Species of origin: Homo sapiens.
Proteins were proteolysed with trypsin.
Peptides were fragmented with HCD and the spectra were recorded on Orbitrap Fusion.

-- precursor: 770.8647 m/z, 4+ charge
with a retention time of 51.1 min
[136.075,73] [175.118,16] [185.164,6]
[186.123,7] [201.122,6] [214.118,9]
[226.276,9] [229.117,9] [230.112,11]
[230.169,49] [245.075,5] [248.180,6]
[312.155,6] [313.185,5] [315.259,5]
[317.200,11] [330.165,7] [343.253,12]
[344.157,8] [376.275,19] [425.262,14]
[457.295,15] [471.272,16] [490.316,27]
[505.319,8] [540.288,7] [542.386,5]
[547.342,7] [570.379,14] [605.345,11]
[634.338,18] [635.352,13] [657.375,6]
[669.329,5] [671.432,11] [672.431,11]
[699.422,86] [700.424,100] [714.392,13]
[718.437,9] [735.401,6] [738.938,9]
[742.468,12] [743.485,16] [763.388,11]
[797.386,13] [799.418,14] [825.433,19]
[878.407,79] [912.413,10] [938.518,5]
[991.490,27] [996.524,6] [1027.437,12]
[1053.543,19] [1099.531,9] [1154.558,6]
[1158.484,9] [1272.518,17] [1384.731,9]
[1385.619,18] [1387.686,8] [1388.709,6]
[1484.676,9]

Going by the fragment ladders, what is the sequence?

The precursor, m/z 770.8647 with charge state 4+, has neutral mass 3079.430 Da.

y-ion series, C-terminus onward, starting at 19.018 (water plus a proton):
y1 175.118: +156.100 = R
y3 425.262: +250.144 = a gap consistent with H + L/I
y4 540.288: +115.026 = D
y5 669.329: +129.041 = E
y6 797.386: +128.057 = Q
y7 912.413: +115.027 = D
y8 1027.437: +115.024 = D
y9 1158.484: +131.047 = M
y10 1272.518: +114.034 = N
y11 1385.619: +113.101 = L/I
y12 1484.676: +99.057 = V
Intact peptide (MH+) less the final y ion: 1595.76 = a gap (residues unknown)

The b series is read from the N-terminus and starts from a proton (1.007):
b(n) 471.272: +470.265 = a gap (residues unknown)
b(n) 634.338: +163.066 = Y
b(n) 763.388: +129.050 = E
b(n) 878.407: +115.019 = D
b(n) 991.490: +113.083 = L/I
b(n) 1154.558: +163.068 = Y

Given the precursor mass, the b ion at 1154.558 and the y ion at 1484.676 break bonds that are 442.21 apart: a gap (residues unknown)

Reading, N- to C-terminus: [470.265]YEDLY[442.21]VLNMDDQED[250.144]R (unresolved stretches are given as masses). L = Leu or Ile.

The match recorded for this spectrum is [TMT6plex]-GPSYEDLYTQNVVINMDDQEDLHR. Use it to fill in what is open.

The gap of 470.265 is [TMT6plex]-GPS, calculated 470.269.
The gap of 442.21 is TQNV, calculated 442.218.
The gap of 250.144 is LH, calculated 250.143.
Peptide mass: 3079.440 Da (calculated).

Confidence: secure
Peaks accounted for: 878.407 [b6] | 136.075 [imm Y] | 230.169 [tag ion] | 991.490 [b7] | 634.338 [b4] | 1385.619 [y11] | 1272.518 [y10] | 175.118 [y1] | 471.272 [b3] | 425.262 [y3] | 797.386 [y6] | 1027.437 [y8] | 763.388 [b5] | 912.413 [y7] | 1484.676 [y12] | 1158.484 [y9] | 344.157 [int TQN] | 540.288 [y4] | 1154.558 [b8] | 313.185 [int NVV] | 669.329 [y5]